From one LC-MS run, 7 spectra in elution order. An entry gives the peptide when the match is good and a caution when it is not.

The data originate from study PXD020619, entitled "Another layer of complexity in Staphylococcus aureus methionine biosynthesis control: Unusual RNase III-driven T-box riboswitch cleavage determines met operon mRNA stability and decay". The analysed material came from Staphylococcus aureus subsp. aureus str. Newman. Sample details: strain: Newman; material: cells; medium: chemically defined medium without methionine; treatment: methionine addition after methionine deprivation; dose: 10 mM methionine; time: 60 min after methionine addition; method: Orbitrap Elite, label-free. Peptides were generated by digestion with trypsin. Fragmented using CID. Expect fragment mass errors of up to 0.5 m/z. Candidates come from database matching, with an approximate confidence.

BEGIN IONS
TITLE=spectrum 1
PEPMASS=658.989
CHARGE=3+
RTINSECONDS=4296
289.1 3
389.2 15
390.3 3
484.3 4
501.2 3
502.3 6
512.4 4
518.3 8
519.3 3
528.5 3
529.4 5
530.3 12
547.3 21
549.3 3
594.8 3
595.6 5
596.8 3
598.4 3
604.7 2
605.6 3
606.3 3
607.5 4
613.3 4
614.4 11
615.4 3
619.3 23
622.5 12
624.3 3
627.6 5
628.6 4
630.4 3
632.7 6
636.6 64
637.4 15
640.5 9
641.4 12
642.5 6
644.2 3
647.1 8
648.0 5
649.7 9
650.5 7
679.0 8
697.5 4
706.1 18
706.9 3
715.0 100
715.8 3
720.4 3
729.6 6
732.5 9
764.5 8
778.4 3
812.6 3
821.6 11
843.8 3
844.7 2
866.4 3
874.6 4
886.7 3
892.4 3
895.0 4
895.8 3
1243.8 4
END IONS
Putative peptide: ADFNVPLK(+57.02)DGEITNDNR (prob. 0.40); alternatively ADFNVPLKD(+57.02)GEITNDNR (prob. 0.20); alternatively ADFNVPLKDGE(+57.02)ITNDNR (prob. 0.15)
Peak identities, assuming the first: 715.0 -> y(12)++, 619.3 -> y(5), 547.3 -> b(5), 706.1 -> y(12)-H2O++, 530.3 -> b(5)-NH3, 622.5 -> b(11)++, 821.6 -> y(14)++, 732.5 -> y(6), 518.3 -> y(4), 679.0 -> b(12)++, 764.5 -> y(13)++, 1243.8 -> b(11), 895.0 -> y(15)++, 519.3 -> y(4) M+1, 289.1 -> y(2), 501.2 -> y(4)-NH3

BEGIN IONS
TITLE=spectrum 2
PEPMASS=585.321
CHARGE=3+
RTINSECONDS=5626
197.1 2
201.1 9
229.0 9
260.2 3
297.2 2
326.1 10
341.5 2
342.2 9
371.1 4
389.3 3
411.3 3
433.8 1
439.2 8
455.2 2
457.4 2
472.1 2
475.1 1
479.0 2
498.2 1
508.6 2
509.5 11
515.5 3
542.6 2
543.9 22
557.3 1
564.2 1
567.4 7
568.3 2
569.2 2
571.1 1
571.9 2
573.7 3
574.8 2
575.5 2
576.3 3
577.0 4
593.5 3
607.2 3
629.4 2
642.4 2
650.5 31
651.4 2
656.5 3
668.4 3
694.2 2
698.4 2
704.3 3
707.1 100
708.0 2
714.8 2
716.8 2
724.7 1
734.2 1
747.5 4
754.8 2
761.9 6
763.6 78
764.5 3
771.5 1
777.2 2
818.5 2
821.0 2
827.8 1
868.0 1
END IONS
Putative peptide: unidentified

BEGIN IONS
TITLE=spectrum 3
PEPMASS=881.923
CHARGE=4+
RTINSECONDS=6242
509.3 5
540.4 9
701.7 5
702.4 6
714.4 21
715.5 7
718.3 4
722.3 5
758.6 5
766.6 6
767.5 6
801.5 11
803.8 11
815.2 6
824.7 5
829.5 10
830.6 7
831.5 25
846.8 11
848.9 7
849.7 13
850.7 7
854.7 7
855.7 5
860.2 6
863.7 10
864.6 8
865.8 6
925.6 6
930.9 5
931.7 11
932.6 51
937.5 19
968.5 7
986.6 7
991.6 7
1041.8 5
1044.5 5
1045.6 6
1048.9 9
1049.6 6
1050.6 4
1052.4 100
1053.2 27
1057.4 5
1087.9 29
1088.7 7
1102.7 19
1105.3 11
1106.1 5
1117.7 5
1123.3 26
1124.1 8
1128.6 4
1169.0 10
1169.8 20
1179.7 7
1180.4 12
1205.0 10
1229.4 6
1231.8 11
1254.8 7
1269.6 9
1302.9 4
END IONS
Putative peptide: AKELDEM(+15.99)GADYIAVHTGYDLQAEGQSPLESLR as its M+2 isotope (prob. 0.70); alternatively AKELDEM(+15.99)GADYIAVHTGYDLQ(+0.98)AEGQSPLESLR as its M+1 isotope (prob. 0.05)
Peak identities, assuming the first: 932.6 -> y(17)++, 714.4 -> y(6), 801.5 -> y(7), 1105.3 -> b(20)++, 1169.0 -> b(21)++, 1205.0 -> b(22)++, 540.4 -> b(5)-NH3, 1048.9 -> b(19)++, 968.5 -> y(9)-H2O, 986.6 -> y(9), 715.5 -> y(6) M+1

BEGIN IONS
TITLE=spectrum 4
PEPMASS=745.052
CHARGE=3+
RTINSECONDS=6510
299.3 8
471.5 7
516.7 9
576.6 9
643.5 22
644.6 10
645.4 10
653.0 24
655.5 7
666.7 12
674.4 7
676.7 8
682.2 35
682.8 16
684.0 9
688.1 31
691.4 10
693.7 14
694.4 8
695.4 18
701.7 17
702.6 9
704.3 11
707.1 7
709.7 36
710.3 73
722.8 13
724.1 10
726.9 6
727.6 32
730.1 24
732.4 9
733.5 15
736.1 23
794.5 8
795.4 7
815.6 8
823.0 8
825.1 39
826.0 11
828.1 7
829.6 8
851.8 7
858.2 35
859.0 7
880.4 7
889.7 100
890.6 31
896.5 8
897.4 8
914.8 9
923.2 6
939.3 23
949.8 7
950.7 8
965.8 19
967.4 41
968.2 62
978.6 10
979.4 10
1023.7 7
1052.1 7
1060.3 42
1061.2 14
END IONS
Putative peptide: IGQGVEFDYATVHAVWAIQK as its M+1 isotope (prob. 0.95)
Matched intensity: 35% | Bond coverage: 10 of 19 | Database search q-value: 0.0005
Peak identities: 889.7 -> y(15)++, 1060.3 -> y(19)++, 967.4 -> y(17)++, 825.1 -> y(14)++, 709.7 -> b(13)++, 688.1 -> y(18)+++, 939.3 -> y(16)++, 736.1 -> b(14)-H2O++, 979.4 -> b(18)++, 645.4 -> y(5), 815.6 -> y(7), 794.5 -> b(15)++, 299.3 -> b(3), 707.1 -> y(19)+++, 880.4 -> y(15)-H2O++, 923.2 -> b(17)++

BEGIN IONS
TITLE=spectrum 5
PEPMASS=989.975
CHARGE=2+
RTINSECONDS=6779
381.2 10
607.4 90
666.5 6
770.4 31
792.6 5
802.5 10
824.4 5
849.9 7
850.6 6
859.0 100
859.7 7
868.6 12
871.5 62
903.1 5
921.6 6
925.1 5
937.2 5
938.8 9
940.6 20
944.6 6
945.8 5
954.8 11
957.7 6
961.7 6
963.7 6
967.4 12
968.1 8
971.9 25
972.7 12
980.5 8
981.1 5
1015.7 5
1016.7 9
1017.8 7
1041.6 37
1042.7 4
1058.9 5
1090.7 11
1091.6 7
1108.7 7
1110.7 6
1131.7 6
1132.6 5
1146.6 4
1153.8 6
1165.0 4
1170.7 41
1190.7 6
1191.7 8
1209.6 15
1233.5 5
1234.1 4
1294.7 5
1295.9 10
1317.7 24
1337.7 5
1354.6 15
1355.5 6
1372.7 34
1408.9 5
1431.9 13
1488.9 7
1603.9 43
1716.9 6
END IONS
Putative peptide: VYLN(+0.98)GNFEGITYPESFK (prob. 0.98)
Matched intensity: 69% | Bond coverage: 12 of 16 | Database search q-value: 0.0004
Peak identities: 859.0 -> y(15)++, 607.4 -> y(5), 871.5 -> y(7), 1603.9 -> y(14), 1170.7 -> y(10), 1041.6 -> y(9), 1372.7 -> b(12), 770.4 -> y(6), 1317.7 -> y(11), 940.6 -> y(16)++, 1354.6 -> b(12)-H2O, 1209.6 -> b(11), 1431.9 -> y(12), 1090.7 -> b(10)-H2O, 381.2 -> y(3), 802.5 -> y(14)++, 1191.7 -> b(11)-H2O, 1108.7 -> b(10), 1488.9 -> y(13), 1716.9 -> y(15), 1355.5 -> b(12)-H2O M+1, 921.6 -> b(8)-NH3, 981.1 -> parent-H2O++, 1042.7 -> y(9) M+1

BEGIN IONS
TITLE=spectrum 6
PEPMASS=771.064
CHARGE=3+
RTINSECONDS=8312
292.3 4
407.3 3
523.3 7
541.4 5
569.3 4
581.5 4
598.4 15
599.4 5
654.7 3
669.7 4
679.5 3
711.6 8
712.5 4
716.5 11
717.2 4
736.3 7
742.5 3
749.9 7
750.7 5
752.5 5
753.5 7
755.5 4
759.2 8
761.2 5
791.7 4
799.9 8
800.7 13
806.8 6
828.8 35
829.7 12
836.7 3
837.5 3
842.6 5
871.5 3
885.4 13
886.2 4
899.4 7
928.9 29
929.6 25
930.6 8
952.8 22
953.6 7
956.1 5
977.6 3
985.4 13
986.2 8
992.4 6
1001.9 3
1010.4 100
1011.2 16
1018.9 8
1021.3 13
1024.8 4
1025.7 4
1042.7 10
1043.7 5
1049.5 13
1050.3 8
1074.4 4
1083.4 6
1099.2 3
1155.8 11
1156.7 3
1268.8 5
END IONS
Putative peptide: YKDYELETIILSMLGEHQK as its M+1 isotope (prob. 0.99)
Matched intensity: 42% | Bond coverage: 9 of 18 | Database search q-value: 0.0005
Peak identities: 1010.4 -> y(17)++, 929.6 -> y(8), 952.8 -> y(16)++, 598.4 -> y(5), 800.7 -> b(13)++, 1155.8 -> y(10) or b(9), 1042.7 -> y(9) or b(8), 711.6 -> y(6), 1018.9 -> b(17)++, 930.6 -> y(8) M+1, 806.8 -> y(14)++, 842.6 -> y(7), 599.4 -> y(5) M+1, 541.4 -> y(4), 292.3 -> b(2), 712.5 -> y(6) M+1, 407.3 -> b(3)

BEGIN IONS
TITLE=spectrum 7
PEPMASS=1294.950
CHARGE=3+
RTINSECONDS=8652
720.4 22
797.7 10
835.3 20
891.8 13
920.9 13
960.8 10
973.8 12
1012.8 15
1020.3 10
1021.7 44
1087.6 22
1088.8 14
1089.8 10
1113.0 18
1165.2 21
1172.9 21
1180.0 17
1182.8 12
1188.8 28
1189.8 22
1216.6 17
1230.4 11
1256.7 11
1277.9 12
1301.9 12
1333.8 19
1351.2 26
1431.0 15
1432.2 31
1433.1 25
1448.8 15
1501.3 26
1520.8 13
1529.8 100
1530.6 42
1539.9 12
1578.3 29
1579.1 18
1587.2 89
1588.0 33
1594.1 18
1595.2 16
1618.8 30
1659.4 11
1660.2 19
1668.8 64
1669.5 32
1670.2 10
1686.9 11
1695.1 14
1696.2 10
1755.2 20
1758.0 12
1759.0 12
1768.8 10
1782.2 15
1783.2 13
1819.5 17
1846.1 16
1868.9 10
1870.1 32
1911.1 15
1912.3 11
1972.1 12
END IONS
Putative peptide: AFQSLYN(+0.98)GHYNQDFATIESTYELSQEELDKIVK as its M+1 isotope (prob. 0.35); alternatively AFQSLYNGHYN(+0.98)QDFATIESTYELSQEELDKIVK as its M+1 isotope (prob. 0.30); alternatively AFQSLYNGHYNQ(+0.98)DFATIESTYELSQEELDKIVK as its M+1 isotope (prob. 0.10)
Peak identities, assuming the first: 1587.2 -> y(27)++, 1432.2 -> y(24)++, 1188.8 -> y(10), 1189.8 -> y(10) M+1, 1594.1 -> y(13), 1595.2 -> y(13) M+1, 1911.1 -> y(16), 1431.0 -> y(12), 1012.8 -> y(17)++, 920.9 -> b(16)-H2O++, 1301.9 -> y(11), 1972.1 -> b(17), 1659.4 -> y(28)-H2O++, 1686.9 -> b(14), 1768.8 -> y(30)++, 797.7 -> y(13)++